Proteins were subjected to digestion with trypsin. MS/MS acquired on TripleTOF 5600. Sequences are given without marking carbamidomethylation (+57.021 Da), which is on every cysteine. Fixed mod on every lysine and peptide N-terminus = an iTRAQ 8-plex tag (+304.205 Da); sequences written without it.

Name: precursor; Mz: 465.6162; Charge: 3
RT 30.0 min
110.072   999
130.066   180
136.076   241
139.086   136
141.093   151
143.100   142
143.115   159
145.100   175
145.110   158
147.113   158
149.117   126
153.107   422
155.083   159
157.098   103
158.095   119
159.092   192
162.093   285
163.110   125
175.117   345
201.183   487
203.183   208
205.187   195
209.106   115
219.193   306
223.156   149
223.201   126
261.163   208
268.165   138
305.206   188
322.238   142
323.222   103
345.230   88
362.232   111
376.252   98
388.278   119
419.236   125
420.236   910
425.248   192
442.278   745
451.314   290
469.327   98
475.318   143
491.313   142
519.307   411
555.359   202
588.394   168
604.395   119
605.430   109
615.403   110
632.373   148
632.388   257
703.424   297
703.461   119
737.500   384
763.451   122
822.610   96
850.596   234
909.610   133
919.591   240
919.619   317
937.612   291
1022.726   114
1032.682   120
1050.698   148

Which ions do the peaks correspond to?
175.117 [y(1) +R], 442.278 [y(4) +PGL], 555.359 [y(5) +L], 763.451 [y(7) +AH], 420.236 [b(1) +D], 519.307 [b(2) +V], 632.388 [b(3) +L], 703.424 [b(4) +A], 425.248 [y(4)-NH3], 491.313 [a(2)], 604.395 [a(3)], 268.165 [int. LPG], 419.236 [int. AHLP], 110.072 [imm(H)]

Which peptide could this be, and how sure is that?
DVLAHLPGLR (high)

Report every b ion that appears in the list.
b1, b2, b3 and b4.

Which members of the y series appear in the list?
y1, y4, y5 and y7.

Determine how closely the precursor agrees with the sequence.
Since the calculated m/z is 465.6189, the error works out to -5.8 ppm.

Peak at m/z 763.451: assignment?
The ion at m/z 763.451 is y(7), corresponding to the last 7 residues (AHLPGLR), charge 1+.